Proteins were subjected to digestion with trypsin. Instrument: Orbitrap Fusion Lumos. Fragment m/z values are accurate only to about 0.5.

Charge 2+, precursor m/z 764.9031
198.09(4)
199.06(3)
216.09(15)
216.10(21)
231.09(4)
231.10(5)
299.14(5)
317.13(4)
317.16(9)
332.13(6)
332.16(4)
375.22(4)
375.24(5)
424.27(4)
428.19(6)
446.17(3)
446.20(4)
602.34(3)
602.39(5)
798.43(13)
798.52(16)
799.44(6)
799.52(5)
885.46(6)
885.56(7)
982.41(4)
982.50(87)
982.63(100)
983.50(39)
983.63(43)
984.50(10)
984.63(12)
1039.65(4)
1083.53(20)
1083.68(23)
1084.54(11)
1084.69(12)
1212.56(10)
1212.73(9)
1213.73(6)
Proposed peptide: TNTETPSPVQVVTR
Match confidence: very high, 99%
Modified residues: none; Chemical formula: C64H109N19O24; Mass error: +1.5 ppm; Share of listed intensity explained: 49%; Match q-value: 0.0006; Residues whose order the peaks leave open: T1-N2, P8-V9, Q10-V11, V12-R14
Fragment annotation:
- 198.09: b(2)-18
- 216.10: b(2)
- 299.14: b(3)-18
- 317.16: b(3)
- 375.24: y(3)
- 428.19: b(4)-18
- 446.20: b(4)
- 602.39: y(5)
- 798.52: y(7)
- 799.44: y(7) iso1
- 885.56: y(8)
- 982.63: y(9)
- 983.50: y(9) iso1
- 1083.68: y(10)
- 1084.54: y(10) iso1
- 1212.56: y(11)